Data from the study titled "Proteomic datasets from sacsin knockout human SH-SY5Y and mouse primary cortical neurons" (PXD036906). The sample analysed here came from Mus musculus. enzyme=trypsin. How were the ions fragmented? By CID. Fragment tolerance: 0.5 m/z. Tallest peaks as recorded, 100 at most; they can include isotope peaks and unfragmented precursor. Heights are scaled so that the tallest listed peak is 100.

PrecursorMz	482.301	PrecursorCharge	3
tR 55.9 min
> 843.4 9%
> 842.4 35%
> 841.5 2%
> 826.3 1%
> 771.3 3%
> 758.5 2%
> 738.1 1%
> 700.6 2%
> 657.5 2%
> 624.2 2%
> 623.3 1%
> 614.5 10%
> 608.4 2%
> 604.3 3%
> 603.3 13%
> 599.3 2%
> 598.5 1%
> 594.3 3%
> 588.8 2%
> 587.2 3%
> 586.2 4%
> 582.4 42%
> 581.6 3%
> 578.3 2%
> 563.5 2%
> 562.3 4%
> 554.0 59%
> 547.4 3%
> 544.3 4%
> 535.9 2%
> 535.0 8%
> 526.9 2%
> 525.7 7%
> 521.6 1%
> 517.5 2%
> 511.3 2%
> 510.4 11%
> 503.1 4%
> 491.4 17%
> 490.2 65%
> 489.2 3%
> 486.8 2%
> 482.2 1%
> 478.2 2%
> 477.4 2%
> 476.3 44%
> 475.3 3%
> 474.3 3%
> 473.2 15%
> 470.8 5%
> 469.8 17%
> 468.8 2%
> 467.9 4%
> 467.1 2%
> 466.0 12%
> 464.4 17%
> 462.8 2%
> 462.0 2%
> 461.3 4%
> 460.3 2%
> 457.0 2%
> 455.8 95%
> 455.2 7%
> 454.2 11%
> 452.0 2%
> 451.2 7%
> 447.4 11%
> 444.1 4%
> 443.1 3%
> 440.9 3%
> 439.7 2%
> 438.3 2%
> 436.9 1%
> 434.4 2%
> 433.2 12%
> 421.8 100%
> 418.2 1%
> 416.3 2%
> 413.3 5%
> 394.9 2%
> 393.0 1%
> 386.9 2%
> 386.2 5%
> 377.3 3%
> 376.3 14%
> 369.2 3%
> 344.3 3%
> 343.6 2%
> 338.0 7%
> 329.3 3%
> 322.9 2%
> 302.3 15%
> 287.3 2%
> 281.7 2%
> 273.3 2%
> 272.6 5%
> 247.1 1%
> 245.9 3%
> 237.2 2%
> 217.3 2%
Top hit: [+229.1629]-GIQSLLNGGK[+229.1629] (confidence 80%); or another sequence or form (confidence 20%)
Neutral mass: 1443.881 Da
Peak annotations:
376.3: y1 +K[+229.1629]
433.2: y2 +G
490.2: y3 +G
473.2: y3-NH3
476.3: p-H2O+++
377.3: y1 iso1
434.4: y2 iso1
474.3: y3-NH3 iso1
491.4: y3 iso1